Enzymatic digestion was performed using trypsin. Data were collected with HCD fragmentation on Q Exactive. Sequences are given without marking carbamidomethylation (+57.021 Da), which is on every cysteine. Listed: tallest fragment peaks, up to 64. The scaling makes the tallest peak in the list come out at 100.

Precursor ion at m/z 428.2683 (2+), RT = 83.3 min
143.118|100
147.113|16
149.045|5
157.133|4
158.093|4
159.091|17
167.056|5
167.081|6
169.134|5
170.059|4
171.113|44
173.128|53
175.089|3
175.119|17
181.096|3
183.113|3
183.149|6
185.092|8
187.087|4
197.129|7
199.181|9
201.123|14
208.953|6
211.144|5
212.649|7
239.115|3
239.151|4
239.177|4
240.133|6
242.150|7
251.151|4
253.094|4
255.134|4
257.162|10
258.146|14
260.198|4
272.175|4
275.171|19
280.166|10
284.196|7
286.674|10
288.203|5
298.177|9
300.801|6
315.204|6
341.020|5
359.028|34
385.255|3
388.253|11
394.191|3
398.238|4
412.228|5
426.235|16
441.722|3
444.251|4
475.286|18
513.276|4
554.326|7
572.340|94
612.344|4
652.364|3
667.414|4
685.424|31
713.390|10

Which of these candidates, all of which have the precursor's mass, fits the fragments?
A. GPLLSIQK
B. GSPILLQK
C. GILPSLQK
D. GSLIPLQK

Choose C, GILPSLQK. b and y ions that find a matching peak: 4 for A, 3 for B, 9 for C and 4 for D.

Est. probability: 99%
Fragment ions: 143.118 a2, 572.340 y5, 171.113 b2, 685.424 y6, 275.171 y2, 475.286 y4, 147.113 y1, 426.235 internal PSLQ, 258.146 y2-NH3, 388.253 y3, 257.162 y2-H2O, 280.166 internal LPS-H2O, 286.674 y5++, 298.177 internal LPS, 185.092 internal PS, 242.150 internal LQ, 554.326 y5-H2O, 284.196 b3, 183.149 internal LP-CO, 167.081 internal PS-H2O, 211.144 internal LP, 667.414 y6-H2O
Probably mixed in: SILAWTVTHQK/3 at m/z 428.58, with 201.123 b2, 412.228 y3, 513.276 y4, 612.344 y5, 713.390 y6